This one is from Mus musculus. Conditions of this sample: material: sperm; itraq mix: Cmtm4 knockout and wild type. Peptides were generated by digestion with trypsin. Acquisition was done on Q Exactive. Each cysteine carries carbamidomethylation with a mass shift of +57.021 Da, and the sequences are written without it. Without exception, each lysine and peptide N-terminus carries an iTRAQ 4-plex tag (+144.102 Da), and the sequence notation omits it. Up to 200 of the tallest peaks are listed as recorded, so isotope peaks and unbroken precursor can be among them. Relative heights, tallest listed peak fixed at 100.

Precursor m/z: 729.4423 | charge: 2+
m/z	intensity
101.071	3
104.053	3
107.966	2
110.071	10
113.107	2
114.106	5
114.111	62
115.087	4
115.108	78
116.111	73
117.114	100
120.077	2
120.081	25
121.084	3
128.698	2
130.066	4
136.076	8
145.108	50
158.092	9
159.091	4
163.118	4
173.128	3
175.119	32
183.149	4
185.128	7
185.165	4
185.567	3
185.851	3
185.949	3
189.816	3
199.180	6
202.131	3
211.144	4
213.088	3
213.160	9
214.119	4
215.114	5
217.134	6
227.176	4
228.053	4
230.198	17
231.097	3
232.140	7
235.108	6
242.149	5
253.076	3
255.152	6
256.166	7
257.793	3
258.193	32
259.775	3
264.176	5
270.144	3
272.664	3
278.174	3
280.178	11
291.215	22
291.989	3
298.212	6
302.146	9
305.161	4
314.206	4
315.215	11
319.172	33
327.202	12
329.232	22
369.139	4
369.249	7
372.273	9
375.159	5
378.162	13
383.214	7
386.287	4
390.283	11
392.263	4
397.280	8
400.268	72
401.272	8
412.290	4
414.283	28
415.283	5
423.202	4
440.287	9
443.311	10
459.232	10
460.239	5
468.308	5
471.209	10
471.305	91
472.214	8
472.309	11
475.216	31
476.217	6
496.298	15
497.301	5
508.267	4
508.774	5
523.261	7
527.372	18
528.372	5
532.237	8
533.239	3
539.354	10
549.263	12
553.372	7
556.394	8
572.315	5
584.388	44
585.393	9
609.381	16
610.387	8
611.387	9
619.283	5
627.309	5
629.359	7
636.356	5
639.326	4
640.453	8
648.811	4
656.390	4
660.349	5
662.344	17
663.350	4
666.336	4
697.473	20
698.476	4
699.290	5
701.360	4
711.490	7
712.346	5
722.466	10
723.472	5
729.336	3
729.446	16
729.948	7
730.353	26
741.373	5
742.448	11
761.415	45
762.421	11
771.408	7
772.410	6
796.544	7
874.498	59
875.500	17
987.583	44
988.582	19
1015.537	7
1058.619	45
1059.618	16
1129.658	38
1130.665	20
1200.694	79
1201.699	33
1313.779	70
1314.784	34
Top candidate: LAAALIVLTESGR
Match confidence: 99%
Alternative assignments: none found
PTMs: only the fixed ones | Formula: C62[13C]3H116N17[15N]O19 | Calculated monoisotopic mass: 1456.8735 Da | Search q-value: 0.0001 | Protein: Isoform M1 of Pyruvate kinase PKM (Pkm, P52480-2) | Position in protein: 424-436 | Protein's organism: Mus musculus | Residues the ladder does not order: T9-E10
Peak annotations: 114.106 is tag reporter; 114.111 is tag reporter; 115.108 is tag reporter; 116.111 is tag reporter; 117.114 is tag reporter; 145.108 is tag ion; 158.092 is y1-NH3; 175.119 is y1; 185.128 is int AL; 185.165 is int IV-CO; 199.180 is int LI-CO; 213.088 is int TE-H2O; 213.160 is int IV; 214.119 is int AAA; 215.114 is y2-NH3; 227.176 is int LI; 230.198 is a1; 231.097 is int TE; 232.140 is y2; 256.166 is int AAL; 258.193 is b1; 298.212 is int ALI; 302.146 is y3-NH3; 314.206 is int VLT; 319.172 is y3; 327.202 is int AAAL; 329.232 is b2; 369.249 is int AALI; 372.273 is a3; 397.280 is int ALIV; 400.268 is b3; 401.272 is b3 M+1; 443.311 is a4; 471.305 is b4; 472.309 is b4 M+1; 532.237 is y5-NH3; 533.239 is y5-NH3 M+1; 549.263 is y5; 556.394 is a5; 584.388 is b5; 585.393 is b5 M+1; 662.344 is y6; 663.350 is y6 M+1; 697.473 is b6; 698.476 is b6 M+1; 729.446 is prec²⁺; 729.948 is prec²⁺ M+1; 761.415 is y7; 762.421 is y7 M+1; 796.544 is b7; 874.498 is y8; 875.500 is y8 M+1; 987.583 is y9; 988.582 is y9 M+1; 1058.619 is y10; 1059.618 is y10 M+1; 1129.658 is y11; 1130.665 is y11 M+1; 1200.694 is y12; 1201.699 is y12 M+1